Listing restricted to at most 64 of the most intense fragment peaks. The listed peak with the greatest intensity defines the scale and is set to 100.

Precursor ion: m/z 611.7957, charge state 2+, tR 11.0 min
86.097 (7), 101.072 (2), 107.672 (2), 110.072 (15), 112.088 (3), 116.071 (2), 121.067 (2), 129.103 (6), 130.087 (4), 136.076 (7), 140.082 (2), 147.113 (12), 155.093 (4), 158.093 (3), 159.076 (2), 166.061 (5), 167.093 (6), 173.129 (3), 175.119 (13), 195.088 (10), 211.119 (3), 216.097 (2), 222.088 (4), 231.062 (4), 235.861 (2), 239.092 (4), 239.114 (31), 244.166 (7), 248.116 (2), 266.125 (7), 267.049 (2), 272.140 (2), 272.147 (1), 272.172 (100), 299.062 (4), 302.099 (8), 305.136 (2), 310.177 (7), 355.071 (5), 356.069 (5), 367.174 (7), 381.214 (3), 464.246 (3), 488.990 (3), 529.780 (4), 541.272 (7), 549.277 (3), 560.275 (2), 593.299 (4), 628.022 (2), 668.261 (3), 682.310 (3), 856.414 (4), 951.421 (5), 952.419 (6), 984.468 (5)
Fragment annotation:
86.097: immonium L/I
101.072: immonium Q
110.072: immonium H
112.088: immonium R-NH3
158.093: y1-NH3
175.119: y1
211.119: a2
216.097: internal-QS
239.114: b2
266.125: internal-HQ
272.172: y2
367.174: b3
541.272: y5
549.277: b5-H2O
682.310: b6
856.414: y8
951.421: b9
952.419: b9 13C
984.468: y9
Candidates, best first:
1. THQSLDGPDPR (secure)
Modifications: none; Calculated monoisotopic mass: 1221.5738 Da; Precursor error: +2.5 ppm; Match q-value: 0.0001; Precursor neutral mass: 1221.577 Da

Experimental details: Cleaved with trypsin. Fragmentation = HCD.